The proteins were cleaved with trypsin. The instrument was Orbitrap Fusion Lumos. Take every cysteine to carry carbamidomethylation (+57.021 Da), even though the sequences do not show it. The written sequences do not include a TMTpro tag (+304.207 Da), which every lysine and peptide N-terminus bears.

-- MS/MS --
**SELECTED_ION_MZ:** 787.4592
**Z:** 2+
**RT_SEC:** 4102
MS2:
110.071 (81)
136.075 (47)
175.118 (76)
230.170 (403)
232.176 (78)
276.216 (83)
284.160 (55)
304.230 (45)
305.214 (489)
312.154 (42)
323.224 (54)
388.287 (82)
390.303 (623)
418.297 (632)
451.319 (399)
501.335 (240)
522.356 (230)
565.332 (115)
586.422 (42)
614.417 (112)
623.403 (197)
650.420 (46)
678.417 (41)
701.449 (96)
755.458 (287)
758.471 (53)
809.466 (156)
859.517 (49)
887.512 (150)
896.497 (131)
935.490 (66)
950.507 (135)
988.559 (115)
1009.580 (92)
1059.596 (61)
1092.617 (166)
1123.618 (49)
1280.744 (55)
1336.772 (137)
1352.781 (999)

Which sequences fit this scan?
1. IM(ox)LSGETAK (0.99)

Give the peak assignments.
418.297  b1
390.303  a1
305.214  cleaved tag
451.319  y1
755.458  p-CH4SO++
501.335  b2-CH4SO
522.356  y2
623.403  y3
1092.617  y8-CH4SO
809.466  y5
887.512  b6-CH4SO
896.497  y6
565.332  b2
988.559  b7-CH4SO
614.417  b3-CH4SO
701.449  b4-CH4SO
1009.580  y7
1059.596  b8-CH4SO
758.471  b5-CH4SO
650.420  a3
678.417  b3